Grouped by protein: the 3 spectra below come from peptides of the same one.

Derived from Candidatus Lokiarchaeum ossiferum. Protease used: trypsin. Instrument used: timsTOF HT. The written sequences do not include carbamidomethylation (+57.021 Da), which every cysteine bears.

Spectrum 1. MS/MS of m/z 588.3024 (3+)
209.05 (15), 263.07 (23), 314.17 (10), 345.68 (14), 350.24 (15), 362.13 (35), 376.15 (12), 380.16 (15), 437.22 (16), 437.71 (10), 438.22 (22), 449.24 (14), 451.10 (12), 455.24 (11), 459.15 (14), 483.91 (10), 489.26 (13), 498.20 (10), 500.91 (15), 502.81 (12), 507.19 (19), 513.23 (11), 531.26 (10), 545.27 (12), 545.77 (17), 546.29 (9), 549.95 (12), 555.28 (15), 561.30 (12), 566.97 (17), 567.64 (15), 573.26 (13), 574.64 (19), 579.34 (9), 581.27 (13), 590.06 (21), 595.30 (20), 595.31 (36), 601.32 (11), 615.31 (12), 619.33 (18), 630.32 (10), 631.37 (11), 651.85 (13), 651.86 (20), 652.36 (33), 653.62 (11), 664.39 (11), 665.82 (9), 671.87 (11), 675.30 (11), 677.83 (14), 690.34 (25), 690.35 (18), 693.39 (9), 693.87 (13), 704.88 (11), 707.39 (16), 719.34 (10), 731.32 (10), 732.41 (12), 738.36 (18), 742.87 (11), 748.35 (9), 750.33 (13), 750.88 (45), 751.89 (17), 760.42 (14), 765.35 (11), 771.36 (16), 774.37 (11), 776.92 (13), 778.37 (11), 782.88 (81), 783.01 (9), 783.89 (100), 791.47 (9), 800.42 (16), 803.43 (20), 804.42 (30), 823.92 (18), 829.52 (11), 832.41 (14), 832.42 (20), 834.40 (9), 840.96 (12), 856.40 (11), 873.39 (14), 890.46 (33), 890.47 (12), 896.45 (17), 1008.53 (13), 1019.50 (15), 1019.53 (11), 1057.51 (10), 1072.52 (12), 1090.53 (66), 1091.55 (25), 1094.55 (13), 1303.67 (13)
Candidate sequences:
1. VVDM[+15.9949]IVAESLEEREK: secure
Labelled peaks: b3 = 314.17, y5^2+ = 345.68, y7-NH3^2+ = 437.22, y12^3+ = 483.91, y9^2+ = 545.77, y14^3+ = 555.28, y4 = 561.30, precursor-CH4SO^3+ = 566.97, y10^2+ = 595.30, y11^2+ = 651.85, y5 = 690.34, y13-CH4SO^2+ = 750.88, y13-NH3^2+ = 774.37, y13^2+ = 782.88, y6 = 803.43, y14^2+ = 832.42, y7 = 890.46, y8 = 1019.50, y9-H2O = 1072.52, y9 = 1090.53

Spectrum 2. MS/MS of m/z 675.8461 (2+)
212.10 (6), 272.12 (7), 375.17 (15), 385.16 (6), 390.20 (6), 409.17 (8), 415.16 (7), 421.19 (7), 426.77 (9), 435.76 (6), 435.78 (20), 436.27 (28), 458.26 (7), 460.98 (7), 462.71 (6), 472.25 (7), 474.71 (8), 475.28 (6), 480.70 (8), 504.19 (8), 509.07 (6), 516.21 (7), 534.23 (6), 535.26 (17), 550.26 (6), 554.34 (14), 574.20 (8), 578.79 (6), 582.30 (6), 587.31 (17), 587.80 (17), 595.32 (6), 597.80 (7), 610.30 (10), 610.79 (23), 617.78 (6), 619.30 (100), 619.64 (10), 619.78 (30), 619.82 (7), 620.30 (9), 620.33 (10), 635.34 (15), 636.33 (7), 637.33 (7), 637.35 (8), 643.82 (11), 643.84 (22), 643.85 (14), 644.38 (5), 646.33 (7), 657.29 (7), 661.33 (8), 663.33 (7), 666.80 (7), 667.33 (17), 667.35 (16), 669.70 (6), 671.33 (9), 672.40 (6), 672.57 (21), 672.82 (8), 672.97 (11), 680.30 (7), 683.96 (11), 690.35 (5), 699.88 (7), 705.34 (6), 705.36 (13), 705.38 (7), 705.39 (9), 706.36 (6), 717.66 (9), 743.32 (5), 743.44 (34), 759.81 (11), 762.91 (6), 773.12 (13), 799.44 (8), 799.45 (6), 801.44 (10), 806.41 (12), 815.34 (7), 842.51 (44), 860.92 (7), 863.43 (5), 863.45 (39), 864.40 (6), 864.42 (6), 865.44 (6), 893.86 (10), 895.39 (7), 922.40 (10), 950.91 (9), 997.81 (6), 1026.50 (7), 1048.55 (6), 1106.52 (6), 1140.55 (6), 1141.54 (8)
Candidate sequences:
1. IPNYGTAVNVM[+15.9949]R: secure
Labelled peaks: internal PNY = 375.17, y4 = 535.26, y11-CH4SO^2+ = 587.31, y11-CH4SO^2+ isotope = 587.80, y11-H2O^2+ = 610.30, y11-NH3^2+ = 610.79, y11^2+ = 619.30, b6 = 646.33, precursor-NH3^2+ = 667.33, y6 = 705.38, y8-CH4SO = 799.44, y7 = 806.41, y8 = 863.45, y9 = 1026.50, y10 = 1140.55

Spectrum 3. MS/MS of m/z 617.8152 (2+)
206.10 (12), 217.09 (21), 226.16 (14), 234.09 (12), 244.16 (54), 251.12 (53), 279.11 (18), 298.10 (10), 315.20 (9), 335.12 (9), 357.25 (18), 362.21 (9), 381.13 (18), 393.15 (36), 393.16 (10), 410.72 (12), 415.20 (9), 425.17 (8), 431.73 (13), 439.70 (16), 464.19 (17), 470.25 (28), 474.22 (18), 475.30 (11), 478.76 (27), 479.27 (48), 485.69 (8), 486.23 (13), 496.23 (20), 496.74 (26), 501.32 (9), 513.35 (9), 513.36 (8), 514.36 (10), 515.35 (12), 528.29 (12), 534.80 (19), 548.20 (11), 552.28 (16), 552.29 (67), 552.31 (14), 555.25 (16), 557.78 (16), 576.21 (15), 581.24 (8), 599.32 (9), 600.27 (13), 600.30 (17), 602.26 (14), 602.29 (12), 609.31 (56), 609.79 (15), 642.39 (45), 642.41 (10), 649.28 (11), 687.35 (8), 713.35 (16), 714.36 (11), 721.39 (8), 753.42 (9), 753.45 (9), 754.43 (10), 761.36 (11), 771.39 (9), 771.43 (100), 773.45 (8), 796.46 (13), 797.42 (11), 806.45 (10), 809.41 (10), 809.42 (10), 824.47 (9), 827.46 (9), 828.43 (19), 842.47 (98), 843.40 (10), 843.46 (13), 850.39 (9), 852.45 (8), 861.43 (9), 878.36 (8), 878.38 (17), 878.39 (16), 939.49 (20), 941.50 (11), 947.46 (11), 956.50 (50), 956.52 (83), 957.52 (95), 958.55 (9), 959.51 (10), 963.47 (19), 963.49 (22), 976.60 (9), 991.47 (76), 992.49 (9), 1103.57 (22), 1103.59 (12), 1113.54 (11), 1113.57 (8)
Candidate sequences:
1. MFNAEERLPK: secure
Labelled peaks: y2 = 244.16, a2 = 251.12, b2 = 279.11, y3 = 357.25, b3 = 393.16, internal EER = 415.20, b7^2+ = 439.70, b4 = 464.19, y8-NH3^2+ = 470.25, y8^2+ = 478.76, internal AEER = 486.23, y4 = 513.35, y9^2+ = 552.29, b5-NH3 = 576.21, precursor-NH3^2+ = 609.31, y5 = 642.39, y6-H2O = 753.42, y6 = 771.43, y7-H2O = 824.47, y7 = 842.47, a7 = 850.39, b7 = 878.38, y8-NH3 = 939.49, y8 = 956.52, y8 isotope = 957.52, a8 = 963.47, b8 = 991.47, y9 = 1103.59

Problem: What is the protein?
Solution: pyruvate, phosphate dikinase (NEF87_001511, A0ABY6HRP1).

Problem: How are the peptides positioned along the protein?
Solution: IPNYGTAVNVMR (234-245), MFNAEERLPK (568-577), VVDMIVAESLEEREK (578-592).

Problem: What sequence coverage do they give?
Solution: The peptides include 37 of the 894 residues of the protein (4%).